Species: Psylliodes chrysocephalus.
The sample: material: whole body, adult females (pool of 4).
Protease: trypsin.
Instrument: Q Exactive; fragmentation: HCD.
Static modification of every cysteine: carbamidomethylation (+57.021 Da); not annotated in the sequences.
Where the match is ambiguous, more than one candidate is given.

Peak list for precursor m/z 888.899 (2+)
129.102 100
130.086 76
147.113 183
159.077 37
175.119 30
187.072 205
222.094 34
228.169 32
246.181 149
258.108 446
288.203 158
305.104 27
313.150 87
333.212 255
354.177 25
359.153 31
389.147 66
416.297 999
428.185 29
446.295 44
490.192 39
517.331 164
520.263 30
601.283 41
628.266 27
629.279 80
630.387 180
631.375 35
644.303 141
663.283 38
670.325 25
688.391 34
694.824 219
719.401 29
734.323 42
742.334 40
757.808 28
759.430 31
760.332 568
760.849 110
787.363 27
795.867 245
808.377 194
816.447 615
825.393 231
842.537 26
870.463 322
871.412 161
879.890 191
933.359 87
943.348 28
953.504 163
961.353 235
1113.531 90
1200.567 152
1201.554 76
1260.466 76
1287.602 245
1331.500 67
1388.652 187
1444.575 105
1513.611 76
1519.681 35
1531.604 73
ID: GEAMTSSCHPSDALSVK, probability 0.99
PTMs: only the fixed ones | Chemical formula: C71H117N21O28S2 | Explained intensity: 57% | Backbone bonds with an ion: 14 of 16 | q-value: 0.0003 | Species: Psylliodes chrysocephalus | Stretches of unproven order: G1-E2, S11-D12
Marked peaks: 129.102 y1-18, 130.086 y1-17, 147.113 y1, 159.077 a2, 187.072 b2, 228.169 y2-18, 246.181 y2, 258.108 b3, 333.212 y3, 389.147 b4, 446.295 y4, 490.192 b5, 517.331 y5, 644.303 y12(2+), 694.824 y13(2+), 719.401 y7, 787.363 y15-17(2+), 795.867 y15(2+), 816.447 y8, 879.890 prec-18(2+), 933.359 a9, 943.348 b9-18, 953.504 y9, 961.353 b9, 1113.531 y10, 1200.567 y11, 1260.466 b12, 1287.602 y12, 1331.500 b13, 1388.652 y13, 1444.575 b14, 1513.611 b15-18, 1519.681 y14, 1531.604 b15